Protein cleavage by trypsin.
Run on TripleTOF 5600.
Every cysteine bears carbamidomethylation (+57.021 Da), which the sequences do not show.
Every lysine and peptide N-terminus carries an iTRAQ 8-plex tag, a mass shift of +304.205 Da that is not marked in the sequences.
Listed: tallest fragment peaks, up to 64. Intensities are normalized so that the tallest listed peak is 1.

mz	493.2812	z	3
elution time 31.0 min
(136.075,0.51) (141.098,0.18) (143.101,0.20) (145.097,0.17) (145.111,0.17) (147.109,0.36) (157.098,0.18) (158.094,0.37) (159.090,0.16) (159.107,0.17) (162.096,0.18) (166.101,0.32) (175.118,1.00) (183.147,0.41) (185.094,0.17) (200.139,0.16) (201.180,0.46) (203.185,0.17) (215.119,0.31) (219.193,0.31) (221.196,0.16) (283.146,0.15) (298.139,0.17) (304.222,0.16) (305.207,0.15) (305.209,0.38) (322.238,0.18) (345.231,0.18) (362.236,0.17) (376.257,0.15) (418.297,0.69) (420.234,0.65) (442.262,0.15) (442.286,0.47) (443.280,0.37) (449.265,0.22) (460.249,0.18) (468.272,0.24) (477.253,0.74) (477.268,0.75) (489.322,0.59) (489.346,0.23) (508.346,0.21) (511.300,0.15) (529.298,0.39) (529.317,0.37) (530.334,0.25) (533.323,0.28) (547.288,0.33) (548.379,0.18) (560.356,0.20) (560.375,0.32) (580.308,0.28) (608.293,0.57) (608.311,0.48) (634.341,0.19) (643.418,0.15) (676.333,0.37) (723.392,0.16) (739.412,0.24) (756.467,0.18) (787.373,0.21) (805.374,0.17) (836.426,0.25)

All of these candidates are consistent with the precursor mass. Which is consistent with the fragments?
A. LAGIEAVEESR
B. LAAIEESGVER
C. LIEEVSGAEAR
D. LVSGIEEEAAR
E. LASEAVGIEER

(B)
How many b and y ions match? 2 for A, 7 for B, 2 for C, 2 for D and 2 for E.

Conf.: high, 90%
Assignments:
- y1-NH3, 158.094
- y1, 175.118
- b1, 418.297
- y4, 460.249
- b2, 489.346
- y5, 547.288
- b3, 560.375
- y6, 676.333
- p 2+, 739.412
- y7-H2O, 787.373
- y7, 805.374